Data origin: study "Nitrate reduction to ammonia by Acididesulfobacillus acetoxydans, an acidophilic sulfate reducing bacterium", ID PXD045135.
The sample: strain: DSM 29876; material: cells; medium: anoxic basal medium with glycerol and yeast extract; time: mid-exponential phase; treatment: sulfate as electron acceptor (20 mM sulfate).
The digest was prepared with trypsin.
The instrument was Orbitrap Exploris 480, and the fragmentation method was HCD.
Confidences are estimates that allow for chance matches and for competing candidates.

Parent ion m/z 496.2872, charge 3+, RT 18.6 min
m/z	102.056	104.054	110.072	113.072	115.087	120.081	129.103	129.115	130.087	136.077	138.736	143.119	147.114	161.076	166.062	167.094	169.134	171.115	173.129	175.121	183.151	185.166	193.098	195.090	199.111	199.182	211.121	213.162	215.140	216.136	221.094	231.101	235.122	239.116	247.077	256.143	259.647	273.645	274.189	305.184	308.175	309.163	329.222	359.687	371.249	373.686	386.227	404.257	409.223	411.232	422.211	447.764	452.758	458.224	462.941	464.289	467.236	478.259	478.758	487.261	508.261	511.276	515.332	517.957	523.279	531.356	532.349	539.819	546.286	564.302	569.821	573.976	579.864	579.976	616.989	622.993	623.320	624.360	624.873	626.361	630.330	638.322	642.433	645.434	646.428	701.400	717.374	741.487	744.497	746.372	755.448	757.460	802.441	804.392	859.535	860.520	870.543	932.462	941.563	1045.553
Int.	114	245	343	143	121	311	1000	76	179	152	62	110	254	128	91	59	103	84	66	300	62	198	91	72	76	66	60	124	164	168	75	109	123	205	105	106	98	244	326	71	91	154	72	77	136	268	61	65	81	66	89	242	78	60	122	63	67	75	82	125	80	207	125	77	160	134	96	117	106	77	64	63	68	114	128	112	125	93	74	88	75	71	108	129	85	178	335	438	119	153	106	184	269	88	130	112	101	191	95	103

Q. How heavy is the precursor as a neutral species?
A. The m/z less the proton mass (1.00728), all multiplied by 3, is 1485.840 Da.

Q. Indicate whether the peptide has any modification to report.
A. Modifications to report: none.

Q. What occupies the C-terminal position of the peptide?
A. The residue is lysine (K).

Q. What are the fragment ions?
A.
147.114,y1 +K
531.356,y5
741.487,y7 +PI
371.249,y7(2+)
870.543,y8 +E
941.563,y9 +A
539.819,y10(2+) +H
624.873,y12(2+) +GI
239.116,b2 +TH
409.223,b4 +GI
546.286,b5 +H
273.645,b5(2+)
309.163,b6(2+) +A
746.372,b7 +E
373.686,b7(2+)
422.211,b8(2+) +P
478.758,b9(2+) +I
129.103,y1-H2O
130.087,y1-NH3
211.121,a2
308.175,internal HGI
102.056,imm. E
110.072,imm. H

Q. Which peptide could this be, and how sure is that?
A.
1. THGIHAEPITLGLK: very high, 99%

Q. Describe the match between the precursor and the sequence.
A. Since the calculated m/z is 496.2841, the error works out to +6.3 ppm.

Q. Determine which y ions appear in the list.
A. y1, y5, y7, y8, y9, y10 and y12.